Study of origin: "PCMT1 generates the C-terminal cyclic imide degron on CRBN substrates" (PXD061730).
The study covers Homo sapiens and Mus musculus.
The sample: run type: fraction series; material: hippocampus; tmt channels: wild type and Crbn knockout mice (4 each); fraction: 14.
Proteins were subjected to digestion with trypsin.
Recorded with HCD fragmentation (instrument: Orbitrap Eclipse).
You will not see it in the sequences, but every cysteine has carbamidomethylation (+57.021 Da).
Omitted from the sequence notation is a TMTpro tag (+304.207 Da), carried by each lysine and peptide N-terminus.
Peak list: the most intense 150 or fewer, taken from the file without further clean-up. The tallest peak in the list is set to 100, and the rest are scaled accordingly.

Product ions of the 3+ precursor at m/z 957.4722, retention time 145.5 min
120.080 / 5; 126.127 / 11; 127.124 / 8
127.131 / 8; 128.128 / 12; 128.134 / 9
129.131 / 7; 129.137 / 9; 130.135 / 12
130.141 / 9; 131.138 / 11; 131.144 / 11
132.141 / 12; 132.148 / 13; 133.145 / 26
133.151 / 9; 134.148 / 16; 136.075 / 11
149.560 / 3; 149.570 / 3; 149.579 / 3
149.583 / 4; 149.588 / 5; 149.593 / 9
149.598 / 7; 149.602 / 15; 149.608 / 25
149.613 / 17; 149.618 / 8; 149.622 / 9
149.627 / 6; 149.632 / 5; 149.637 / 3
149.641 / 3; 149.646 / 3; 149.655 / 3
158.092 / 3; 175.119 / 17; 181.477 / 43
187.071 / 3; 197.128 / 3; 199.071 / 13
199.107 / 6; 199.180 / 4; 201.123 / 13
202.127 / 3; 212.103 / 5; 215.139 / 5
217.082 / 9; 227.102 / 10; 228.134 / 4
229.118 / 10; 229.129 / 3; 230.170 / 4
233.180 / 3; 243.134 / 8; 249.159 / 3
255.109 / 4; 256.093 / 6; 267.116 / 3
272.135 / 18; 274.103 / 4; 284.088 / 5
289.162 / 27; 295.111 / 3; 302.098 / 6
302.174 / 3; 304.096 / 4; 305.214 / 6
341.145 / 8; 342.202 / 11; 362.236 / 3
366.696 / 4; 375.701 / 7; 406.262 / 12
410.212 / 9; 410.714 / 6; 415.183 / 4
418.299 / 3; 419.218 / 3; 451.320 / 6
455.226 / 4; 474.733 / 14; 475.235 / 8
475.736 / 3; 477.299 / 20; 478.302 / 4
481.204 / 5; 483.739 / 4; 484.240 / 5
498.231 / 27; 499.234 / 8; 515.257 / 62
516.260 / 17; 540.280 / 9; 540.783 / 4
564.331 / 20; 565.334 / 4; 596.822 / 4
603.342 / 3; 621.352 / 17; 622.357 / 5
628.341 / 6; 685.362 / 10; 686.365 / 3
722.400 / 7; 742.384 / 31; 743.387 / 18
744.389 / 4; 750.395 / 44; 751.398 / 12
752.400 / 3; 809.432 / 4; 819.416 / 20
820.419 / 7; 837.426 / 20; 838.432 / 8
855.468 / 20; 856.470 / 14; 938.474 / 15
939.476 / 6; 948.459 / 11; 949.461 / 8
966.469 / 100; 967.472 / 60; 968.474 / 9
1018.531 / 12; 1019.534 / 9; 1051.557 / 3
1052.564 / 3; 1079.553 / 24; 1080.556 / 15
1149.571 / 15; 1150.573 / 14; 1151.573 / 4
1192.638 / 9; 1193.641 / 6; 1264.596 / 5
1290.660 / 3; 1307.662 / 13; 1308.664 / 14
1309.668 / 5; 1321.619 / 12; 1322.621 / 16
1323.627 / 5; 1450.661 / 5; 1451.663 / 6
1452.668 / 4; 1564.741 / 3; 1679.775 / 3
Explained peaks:
| m/z | ion |
|---|---|
| 175.119 | y1+ |
| 289.162 | y2+ |
| 515.257 | y4+ |
| 628.341 | y5+ |
| 685.362 | y6+ |
| 742.384 | y7+ |
| 855.468 | y8+ |
| 1018.531 | y9+ |
| 1149.571 | y10+ |
| 1264.596 | y11+ |
| 1321.619 | y12+ |
| 1450.661 | y13+ |
| 406.262 | b1+ |
| 477.299 | b2+ |
| 564.331 | b3+ |
| 621.352 | b4+ |
| 750.395 | b5+ |
| 837.426 | b6+ |
| 966.469 | b7+ |
| 1079.553 | b8+ |
| 1192.638 | b9+ |
| 1307.662 | b10+ |
| 158.092 | y1-NH3+ |
| 272.135 | y2-NH3+ |
| 498.231 | y4-NH3+ |
| 603.342 | b4-H2O+ |
| 819.416 | b6-H2O+ |
| 948.459 | b7-H2O+ |
| 722.400 | a5+ |
| 809.432 | a6+ |
| 938.474 | a7+ |
| 1051.557 | a8+ |
| 187.071 | internal GE |
| 199.071 | internal ES-H2O |
| 199.107 | internal PE-CO |
| 201.123 | internal LD-CO |
| 215.139 | internal EI-CO |
| 217.082 | internal ES |
| 227.102 | internal PE |
| 228.134 | internal LGG |
| 229.118 | internal LD |
| 243.134 | internal EI |
| 256.093 | internal SGE-H2O |
| 267.116 | internal MY-CO |
| 274.103 | internal SGE |
| 284.088 | internal EGD-H2O |
| 295.111 | internal MY |
| 302.098 | internal EGD |
| 304.096 | internal GDM |
| 341.145 | internal PEN |
| 342.202 | internal ILD |
| 415.183 | internal DLEG |
| 136.075 | imm(Y) |
| 305.214 | cleaved tag |
| 126.127 | reporter ion |
| 127.124 | reporter ion |
| 127.131 | reporter ion |
| 128.128 | reporter ion |
| 128.134 | reporter ion |
| 129.131 | reporter ion |
| 129.137 | reporter ion |
| 130.135 | reporter ion |
| 130.141 | reporter ion |
| 131.138 | reporter ion |
| 131.144 | reporter ion |
| 132.141 | reporter ion |
| 132.148 | reporter ion |
| 133.145 | reporter ion |
| 133.151 | reporter ion |
| 134.148 | reporter ion |
| 202.127 | internal LD-CO isotope |
| 478.302 | b2+ isotope |
| 499.234 | y4-NH3+ isotope |
| 516.260 | y4+ isotope |
| 565.334 | b3+ isotope |
| 622.357 | b4+ isotope |
| 686.365 | y6+ isotope |
| 743.387 | y7+ isotope |
| 744.389 | y7+ 2nd isotope |
| 751.398 | b5+ isotope |
| 752.400 | b5+ 2nd isotope |
| 820.419 | b6-H2O+ isotope |
| 838.432 | b6+ isotope |
| 856.470 | y8+ isotope |
| 939.476 | a7+ isotope |
| 949.461 | b7-H2O+ isotope |
| 967.472 | b7+ isotope |
| 968.474 | b7+ 2nd isotope |
| 1019.534 | y9+ isotope |
| 1052.564 | a8+ isotope |
| 1080.556 | b8+ isotope |
| 1150.573 | y10+ isotope |
| 1151.573 | y10+ 2nd isotope |
| 1193.641 | b9+ isotope |
| 1308.664 | b10+ isotope |
| 1309.668 | b10+ 2nd isotope |
| 1322.621 | y12+ isotope |
| 1323.627 | y12+ 2nd isotope |
| 1451.663 | y13+ isotope |
| 1452.668 | y13+ 2nd isotope |
Proposed sequence: TASGESEILDLEGDMYLGGLPENR
Posterior probability: 0.99
Next best: none found
Modified residues: only the fixed ones; Precursor mass error: -1.0 ppm; Intensity explained: 79%; Measured neutral mass: 2869.395 Da; Specificity: one end was not made by the enzyme; Order not fixed by the main ion series: P21-E22